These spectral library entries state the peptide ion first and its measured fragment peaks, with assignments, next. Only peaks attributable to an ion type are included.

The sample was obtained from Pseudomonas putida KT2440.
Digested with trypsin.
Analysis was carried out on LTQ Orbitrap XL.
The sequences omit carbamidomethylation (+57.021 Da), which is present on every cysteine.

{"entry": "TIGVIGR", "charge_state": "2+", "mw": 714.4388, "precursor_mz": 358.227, "peakList": [[74.061, 59, "a1"], [86.097, 168, "immonium L/I"], [175.119, 39, "y1"], [187.144, 999, "a2"], [197.128, 18, "b2-H2O"], [215.139, 88, "b2"], [232.141, 17, "y2"], [272.160, 17, "b3"], [327.205, 10, "GVIG internal"], [328.198, 19, "y3-NH3"], [345.223, 53, "y3"], [444.291, 18, "y4"], [501.314, 733, "y5"]]}
Reliability: 0.99